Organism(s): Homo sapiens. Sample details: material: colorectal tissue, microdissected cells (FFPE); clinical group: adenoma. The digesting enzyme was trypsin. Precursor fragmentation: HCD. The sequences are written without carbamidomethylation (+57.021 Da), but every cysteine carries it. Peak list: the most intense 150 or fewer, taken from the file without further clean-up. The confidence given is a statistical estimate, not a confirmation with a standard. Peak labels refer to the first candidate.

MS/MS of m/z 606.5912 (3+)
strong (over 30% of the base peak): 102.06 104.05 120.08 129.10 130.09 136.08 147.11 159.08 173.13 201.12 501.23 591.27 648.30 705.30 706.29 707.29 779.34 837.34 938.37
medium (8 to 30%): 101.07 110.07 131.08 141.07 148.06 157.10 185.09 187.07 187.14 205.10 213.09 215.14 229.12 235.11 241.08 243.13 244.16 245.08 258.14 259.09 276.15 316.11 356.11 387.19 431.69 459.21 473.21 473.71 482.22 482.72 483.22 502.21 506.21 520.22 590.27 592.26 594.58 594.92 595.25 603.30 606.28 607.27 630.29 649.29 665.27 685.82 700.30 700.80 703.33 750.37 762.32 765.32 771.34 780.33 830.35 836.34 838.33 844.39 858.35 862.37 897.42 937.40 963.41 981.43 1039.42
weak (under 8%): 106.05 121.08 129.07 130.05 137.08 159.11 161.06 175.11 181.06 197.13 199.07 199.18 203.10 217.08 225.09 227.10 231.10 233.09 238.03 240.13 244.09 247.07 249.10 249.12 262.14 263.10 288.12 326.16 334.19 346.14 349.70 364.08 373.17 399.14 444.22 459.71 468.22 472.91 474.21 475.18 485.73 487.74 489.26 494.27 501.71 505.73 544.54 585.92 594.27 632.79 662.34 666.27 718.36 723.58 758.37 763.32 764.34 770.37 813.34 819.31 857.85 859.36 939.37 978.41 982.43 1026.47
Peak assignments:
* 101.07 = Imm-Q
* 102.06 = Imm-E
* 104.05 = Imm-M
* 120.08 = b_2-H2O^2
* 129.10 = y_1-H2O
* 130.09 = y_1-NH3
* 147.11 = y_1
* 159.08 = internal-DA-CO
* 185.09 = b_3-NH3^2
* 187.07 = internal-DA
* 203.10 = y_3^2
* 205.10 = internal-MT-CO
* 217.08 = internal-ED-CO
* 231.10 = internal-EE-CO
* 233.09 = internal-MT
* 235.11 = internal-DF-CO
* 240.13 = b_2-NH3
* 241.08 = internal-EE-H2O
* 245.08 = internal-ED
* 247.07 = internal-MD
* 258.14 = y_2-H2O
* 259.09 = internal-EE
* 263.10 = internal-DF
* 276.15 = y_2
* 316.11 = internal-AN[Deamidated]E
* 387.19 = y_3-H2O
* 431.69 = b_7-H2O^2
* 482.22 = b_8-H2O^2
* 482.72 = b_8-H2O^2 isotope
* 501.23 = b_4
* 502.21 = y_4-H2O
* 520.22 = y_4
* 591.27 = y_5
* 630.29 = b_5-H2O
* 648.30 = b_5
* 649.29 = b_5 isotope
* 706.29 = y_6
* 707.29 = y_6 isotope
* 762.32 = b_6-NH3
* 763.32 = b_6-NH3 isotope
* 779.34 = b_6
* 819.31 = y_7-H2O
* 836.34 = b_14^2
* 837.34 = y_7
* 862.37 = b_7-H2O
* 938.37 = y_8
* 963.41 = b_8-H2O
* 981.43 = b_8
* 982.43 = b_8 isotope
* 1039.42 = y_9
Suggested sequence: KQEDFMTTMDAN[Deamidated]EEK [very high]
Modified residues: deamidation on N12 | Precursor error: +1.2 ppm | Explained intensity: 57% | Source protein: Spectrin beta chain, non-erythrocytic 1 (SPTBN1, Q01082) | Order not fixed by the main ion series: K1-D4